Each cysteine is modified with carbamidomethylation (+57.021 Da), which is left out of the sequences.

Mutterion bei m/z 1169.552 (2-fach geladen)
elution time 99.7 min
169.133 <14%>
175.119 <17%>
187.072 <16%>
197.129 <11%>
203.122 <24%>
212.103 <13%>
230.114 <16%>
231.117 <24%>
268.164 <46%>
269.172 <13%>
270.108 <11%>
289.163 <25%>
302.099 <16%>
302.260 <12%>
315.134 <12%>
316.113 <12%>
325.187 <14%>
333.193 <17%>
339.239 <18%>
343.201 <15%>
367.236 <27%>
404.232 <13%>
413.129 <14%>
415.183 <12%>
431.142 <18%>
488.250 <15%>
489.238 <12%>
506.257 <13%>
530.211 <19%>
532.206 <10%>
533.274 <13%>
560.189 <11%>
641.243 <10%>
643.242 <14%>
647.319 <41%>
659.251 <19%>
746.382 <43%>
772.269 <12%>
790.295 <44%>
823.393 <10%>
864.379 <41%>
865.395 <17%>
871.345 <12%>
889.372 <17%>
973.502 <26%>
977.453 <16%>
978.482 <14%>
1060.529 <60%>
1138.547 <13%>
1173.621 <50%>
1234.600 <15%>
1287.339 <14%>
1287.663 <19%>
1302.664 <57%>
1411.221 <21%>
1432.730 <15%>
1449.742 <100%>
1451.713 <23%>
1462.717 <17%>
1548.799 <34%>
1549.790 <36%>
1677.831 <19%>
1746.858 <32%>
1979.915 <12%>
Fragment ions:
- y2+ +WK, 333.193
- y3+ +A, 404.232
- y4+ +E, 533.274
- y5+ +N, 647.319
- y6+ +V, 746.382
- y8+ +NI, 973.502
- y9+ +S, 1060.529
- y10+ +L, 1173.621
- y11+ +E, 1302.664
- y12+ +F, 1449.742
- y13+ +V, 1548.799
- y14+ +E, 1677.831
- b2+ +VM, 231.117
- b5+ +EDG, 532.206
- b7+ +EE, 790.295
- b8+ +V, 889.372
- y12-NH3+, 1432.730
- b6-H2O+, 643.242
- b7-H2O+, 772.269
- b8-H2O+, 871.345
- a2+, 203.122
- internal-GE, 187.072
- internal-EDG, 302.099
- internal-GEE, 316.113
- internal-GEEV, 415.183
- internal-EDGE, 431.142
- y13+ M+1, 1549.790
Top hit: VMEDGEEVFELSNIVNEAWK
Confidence in the match: 0.99
Modifications: none; Elemental formula: C103H156N24O36S; Monoisotopic mass: 2337.0835 Da; Cleavages seen: 14 of 19; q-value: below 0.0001; Protein's organism: Ectocarpus siliculosus

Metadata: The sample derives from Ectocarpus siliculosus. Enzyme: trypsin. Recorded with HCD fragmentation (instrument: Q Exactive HF-X).